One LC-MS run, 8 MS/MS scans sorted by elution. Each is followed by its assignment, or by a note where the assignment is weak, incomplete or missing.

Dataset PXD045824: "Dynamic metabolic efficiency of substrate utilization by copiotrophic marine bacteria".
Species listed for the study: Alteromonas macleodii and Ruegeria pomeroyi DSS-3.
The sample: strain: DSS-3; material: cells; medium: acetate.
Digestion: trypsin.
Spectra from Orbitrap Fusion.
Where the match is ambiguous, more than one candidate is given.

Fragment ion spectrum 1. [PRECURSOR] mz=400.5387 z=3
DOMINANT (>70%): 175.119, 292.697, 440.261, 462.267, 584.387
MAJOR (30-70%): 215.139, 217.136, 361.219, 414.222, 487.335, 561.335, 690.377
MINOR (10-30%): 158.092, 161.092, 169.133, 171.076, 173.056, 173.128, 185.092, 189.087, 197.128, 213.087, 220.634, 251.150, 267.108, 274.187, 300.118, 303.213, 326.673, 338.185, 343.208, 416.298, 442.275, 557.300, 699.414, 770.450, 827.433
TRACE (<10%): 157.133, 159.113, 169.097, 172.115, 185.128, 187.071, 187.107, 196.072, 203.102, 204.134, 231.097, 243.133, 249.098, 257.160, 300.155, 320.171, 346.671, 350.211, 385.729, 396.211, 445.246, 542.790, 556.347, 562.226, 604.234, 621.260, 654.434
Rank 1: DGSLHEVTSVR (confidence 0.99)
Precursor mass error: +0.0 ppm
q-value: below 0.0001
Measured neutral mass: 1198.594 Da
Fragment assignments: 175.119 [y1], 274.187 [y2], 361.219 [y3], 462.267 [y4], 561.335 [y5], 690.377 [y6], 827.433 [y7], 414.222 [y7^2], 542.790 [y10^2], 173.056 [b2], 158.092 [y1-17], 257.160 [y2-17], 343.208 [y3-18], 621.260 [b6-18]
Likely co-fragmented peptide: STELADPALKR (3+, m/z 400.89): 189.087 [b2], 303.213 [y2], 416.298 [y3], 487.335 [y4], 584.387 [y5], 699.414 [y6], 770.450 [y7]

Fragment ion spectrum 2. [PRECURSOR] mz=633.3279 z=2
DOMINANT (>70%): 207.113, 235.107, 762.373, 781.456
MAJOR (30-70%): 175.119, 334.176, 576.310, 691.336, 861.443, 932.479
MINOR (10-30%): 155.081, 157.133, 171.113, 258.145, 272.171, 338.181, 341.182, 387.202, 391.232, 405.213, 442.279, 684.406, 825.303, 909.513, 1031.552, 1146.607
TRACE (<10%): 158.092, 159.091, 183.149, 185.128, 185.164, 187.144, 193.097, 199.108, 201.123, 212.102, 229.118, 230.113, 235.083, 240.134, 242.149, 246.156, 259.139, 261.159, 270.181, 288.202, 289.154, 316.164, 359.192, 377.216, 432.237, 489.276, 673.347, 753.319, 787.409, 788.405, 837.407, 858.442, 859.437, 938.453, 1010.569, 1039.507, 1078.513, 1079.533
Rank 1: SFVAVADSGGVTR (confidence 0.99)
Precursor mass error: +0.1 ppm
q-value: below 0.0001
Measured neutral mass: 1264.641 Da
Fragment assignments: 175.119 [y1], 489.276 [y5], 576.310 [y6], 691.336 [y7], 762.373 [y8], 861.443 [y9], 932.479 [y10], 1031.552 [y11], 235.107 [b2], 334.176 [b3], 405.213 [b4], 158.092 [y1-17], 259.139 [y2-17], 316.164 [b3-18], 387.202 [b4-18], 207.113 [a2], 377.216 [a4], 171.113 [internal VA], 201.123 [internal VT], 240.134 [internal GVT-18], 242.149 [internal AVA], 258.145 [internal GVT], 270.181 [internal VAV]

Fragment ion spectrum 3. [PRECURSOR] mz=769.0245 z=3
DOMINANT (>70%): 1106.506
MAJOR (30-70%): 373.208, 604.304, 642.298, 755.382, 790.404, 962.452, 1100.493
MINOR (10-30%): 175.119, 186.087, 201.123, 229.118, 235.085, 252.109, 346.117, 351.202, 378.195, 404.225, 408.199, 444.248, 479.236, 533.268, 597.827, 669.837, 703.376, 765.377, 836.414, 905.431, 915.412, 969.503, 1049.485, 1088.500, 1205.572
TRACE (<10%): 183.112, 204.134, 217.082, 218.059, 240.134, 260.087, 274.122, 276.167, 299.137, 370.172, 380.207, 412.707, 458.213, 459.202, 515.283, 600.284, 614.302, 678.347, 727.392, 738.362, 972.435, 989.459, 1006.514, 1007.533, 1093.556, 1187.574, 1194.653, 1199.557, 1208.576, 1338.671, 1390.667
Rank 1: HNGVAYLC[Carbamidomethyl]GQVGSGDSVAEQTR (confidence 0.99)
Precursor mass error: -1.6 ppm
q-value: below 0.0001
Measured neutral mass: 2304.052 Da
Fragment assignments: 175.119 [y1], 276.167 [y2], 404.225 [y3], 533.268 [y4], 604.304 [y5], 703.376 [y6], 790.404 [y7], 905.431 [y8], 962.452 [y9], 1049.485 [y10], 1106.506 [y11], 1205.572 [y12], 252.109 [b2], 408.199 [b4], 479.236 [b5], 642.298 [b6], 755.382 [b7], 378.195 [b7^2], 915.412 [b8], 458.213 [b8^2], 972.435 [b9], 1100.493 [b10], 1199.557 [b11], 600.284 [b11^2], 1088.500 [y11-18], 1187.574 [y12-18], 235.085 [b2-17], 738.362 [b7-17], 380.207 [a4], 614.302 [a6], 727.392 [a7], 186.087 [internal GQ], 218.059 [internal C[Carbamidomethyl]G], 260.087 [internal SGD], 274.122 [internal LC[Carbamidomethyl]], 346.117 [internal C[Carbamidomethyl]GQ], 459.202 [internal LC[Carbamidomethyl]GQ]

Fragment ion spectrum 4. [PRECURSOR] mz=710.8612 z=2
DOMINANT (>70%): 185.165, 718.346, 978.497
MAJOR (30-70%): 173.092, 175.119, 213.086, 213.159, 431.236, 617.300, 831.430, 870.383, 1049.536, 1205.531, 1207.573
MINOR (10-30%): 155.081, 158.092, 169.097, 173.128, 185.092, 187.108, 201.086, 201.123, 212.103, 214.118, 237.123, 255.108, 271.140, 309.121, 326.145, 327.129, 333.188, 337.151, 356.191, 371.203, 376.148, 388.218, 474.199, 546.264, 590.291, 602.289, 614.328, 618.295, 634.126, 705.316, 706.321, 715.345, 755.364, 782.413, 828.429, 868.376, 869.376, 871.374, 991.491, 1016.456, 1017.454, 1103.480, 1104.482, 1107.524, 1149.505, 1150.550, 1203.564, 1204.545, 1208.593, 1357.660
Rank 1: VNGTAFLTADGQAR (confidence 0.99)
Precursor mass error: -2.0 ppm
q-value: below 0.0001
Measured neutral mass: 1419.708 Da
Fragment assignments: 175.119 [y1], 431.236 [y4], 546.264 [y5], 617.300 [y6], 718.346 [y7], 831.430 [y8], 978.497 [y9], 1049.536 [y10], 214.118 [b2], 271.140 [b3], 590.291 [b6], 158.092 [y1-17]

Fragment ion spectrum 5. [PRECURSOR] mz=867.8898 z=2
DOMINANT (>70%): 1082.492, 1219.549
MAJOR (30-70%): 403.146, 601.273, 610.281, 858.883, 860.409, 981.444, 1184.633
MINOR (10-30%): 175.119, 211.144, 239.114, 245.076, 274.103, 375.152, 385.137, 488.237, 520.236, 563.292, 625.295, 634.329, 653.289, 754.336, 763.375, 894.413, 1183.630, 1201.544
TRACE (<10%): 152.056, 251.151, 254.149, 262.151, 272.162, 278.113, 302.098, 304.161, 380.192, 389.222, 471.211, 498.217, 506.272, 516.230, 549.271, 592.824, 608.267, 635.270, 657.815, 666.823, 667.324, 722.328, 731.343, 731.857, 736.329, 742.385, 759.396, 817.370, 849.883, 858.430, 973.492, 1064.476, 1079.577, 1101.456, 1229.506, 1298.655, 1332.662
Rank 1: TGDEIHTSMEAGPFSR (confidence 0.99)
Precursor mass error: -1.6 ppm
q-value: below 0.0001
Measured neutral mass: 1733.765 Da
Fragment assignments: 175.119 [y1], 262.151 [y2], 506.272 [y4], 563.292 [y5], 634.329 [y6], 763.375 [y7], 894.413 [y8], 981.444 [y9], 1082.492 [y10], 1219.549 [y11], 610.281 [y11^2], 666.823 [y12^2], 731.343 [y13^2], 817.370 [y15^2], 274.103 [b3], 403.146 [b4], 516.230 [b5], 653.289 [b6], 754.336 [b7], 1101.456 [b10], 1229.506 [b12], 1064.476 [y10-18], 1201.544 [y11-18], 601.273 [y11-18^2], 657.815 [y12-18^2], 385.137 [b4-18], 498.217 [b5-18], 736.329 [b7-18], 375.152 [a4], 488.237 [a5], 625.295 [a6], 858.883 [precursor-18^2], 239.114 [internal HT], 245.076 [internal DE], 251.151 [internal IH], 302.098 [internal GDE], 380.192 [internal EIH], 667.324 [y12^2 M+1]
Likely co-fragmented peptide: LGTYNPLLPKDSEER (2+, m/z 866.45): 272.162 [b3], 304.161 [y2], 520.236 [y4], 860.409 [y7], 973.492 [y8], 1183.630 [y10]

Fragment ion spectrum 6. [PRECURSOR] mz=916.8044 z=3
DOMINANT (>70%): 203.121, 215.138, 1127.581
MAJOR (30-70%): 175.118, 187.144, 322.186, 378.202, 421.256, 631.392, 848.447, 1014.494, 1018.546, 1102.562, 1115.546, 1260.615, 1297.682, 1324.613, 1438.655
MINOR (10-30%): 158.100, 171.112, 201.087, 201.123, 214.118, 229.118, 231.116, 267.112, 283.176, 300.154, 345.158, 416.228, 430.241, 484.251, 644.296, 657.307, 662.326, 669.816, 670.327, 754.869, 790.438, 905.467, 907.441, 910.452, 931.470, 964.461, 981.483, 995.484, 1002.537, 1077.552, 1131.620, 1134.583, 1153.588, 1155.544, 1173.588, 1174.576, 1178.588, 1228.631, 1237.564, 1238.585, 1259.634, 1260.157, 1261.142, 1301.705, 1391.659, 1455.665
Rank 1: MVGGVTPGKGGMEHLGLPVFNSVHEAK (confidence 0.90)
Precursor mass error: +1.0 ppm
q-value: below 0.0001
Measured neutral mass: 2747.391 Da
Fragment assignments: 484.251 [y4], 931.470 [y8], 1127.581 [y10], 1297.682 [y12], 1102.562 [y21^2], 1259.634 [y25^2], 231.116 [b2], 345.158 [b4], 669.816 [b14^2], 754.869 [b16^2], 201.123 [y2-17], 203.121 [a2], 214.118 [internal VGG], 283.176 [internal PGK], 421.256 [internal HLGL]

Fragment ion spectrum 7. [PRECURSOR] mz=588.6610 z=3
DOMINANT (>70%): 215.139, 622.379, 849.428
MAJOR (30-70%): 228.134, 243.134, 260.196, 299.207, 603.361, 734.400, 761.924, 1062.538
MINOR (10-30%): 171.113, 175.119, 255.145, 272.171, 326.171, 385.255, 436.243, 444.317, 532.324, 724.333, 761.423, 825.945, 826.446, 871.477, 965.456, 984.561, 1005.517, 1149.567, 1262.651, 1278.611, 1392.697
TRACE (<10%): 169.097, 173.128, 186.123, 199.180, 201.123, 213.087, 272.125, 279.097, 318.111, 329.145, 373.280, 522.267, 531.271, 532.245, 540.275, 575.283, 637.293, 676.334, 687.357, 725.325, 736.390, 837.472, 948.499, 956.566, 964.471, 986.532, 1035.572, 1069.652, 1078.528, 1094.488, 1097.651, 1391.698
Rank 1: IEYDPNRTAFIALIK (confidence 0.90)
Precursor mass error: -0.3 ppm
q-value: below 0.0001
Measured neutral mass: 1762.961 Da
Fragment assignments: 260.196 [y2], 373.280 [y3], 444.317 [y4], 622.379 [y11^2], 761.423 [y13^2], 825.945 [y14^2], 243.134 [b2], 1391.698 [b12], 215.139 [a2], 687.357 [internal PNRTAF], 761.924 [y13^2 M+1], 826.446 [y14^2 M+1], 1392.697 [b12 M+1]
Likely co-fragmented peptide: LGGVDMAFLPR (2+, m/z 588.32): 171.113 [b2], 175.119 [y1], 228.134 [b3], 272.171 [y2], 385.255 [y3], 532.324 [y4], 603.361 [y5], 734.400 [y6], 849.428 [y7], 948.499 [y8], 1005.517 [y9], 1062.538 [y10]

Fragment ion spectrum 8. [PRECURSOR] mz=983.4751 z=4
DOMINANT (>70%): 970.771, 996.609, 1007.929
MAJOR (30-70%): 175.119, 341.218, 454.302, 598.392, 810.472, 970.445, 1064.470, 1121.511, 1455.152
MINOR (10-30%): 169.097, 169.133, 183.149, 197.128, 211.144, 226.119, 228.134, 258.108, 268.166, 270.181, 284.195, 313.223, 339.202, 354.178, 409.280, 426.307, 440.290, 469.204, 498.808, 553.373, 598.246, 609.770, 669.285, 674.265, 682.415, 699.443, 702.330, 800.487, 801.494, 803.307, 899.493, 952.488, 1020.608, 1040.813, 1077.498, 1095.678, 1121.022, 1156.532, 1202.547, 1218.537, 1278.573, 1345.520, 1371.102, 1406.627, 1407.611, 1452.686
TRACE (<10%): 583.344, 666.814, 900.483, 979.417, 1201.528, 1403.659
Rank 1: LGVALVEQPLP[Oxidation]AGQDDALIGMERPVPVC[Carbamidomethyl]ADESC[Carbamidomethyl]HDR (confidence 0.80); or LGVALVEQP[Oxidation]LPAGQDDALIGMERPVPVC[Carbamidomethyl]ADESC[Carbamidomethyl]HDR (confidence 0.10)
Too few site-determining ions to place the modification firmly.
Measured neutral mass: 3929.871 Da
Fragment assignments (top candidate): 175.119 [y1], 674.265 [y5], 803.307 [y6], 1345.520 [y11], 979.417 [y16^2], 1007.929 [y17^2], 1064.470 [y18^2], 1121.022 [y19^2], 1156.532 [y20^2], 270.181 [b3], 341.218 [b4], 454.302 [b5], 553.373 [b6], 682.415 [b7], 810.472 [b8], 1020.608 [b10], 313.223 [a4], 426.307 [a5], 228.134 [internal GVA], 284.195 [internal VAL], 339.202 [internal QPL]
Likely co-fragmented peptide: AGPAEGTSYGNGGVLASC[Carbamidomethyl]SIVPVTTPGLIAK (3+, m/z 982.17): 226.119 [b3], 598.392 [y6], 699.443 [y7], 800.487 [y8], 996.609 [y10], 1095.678 [y11], 1218.537 [b14]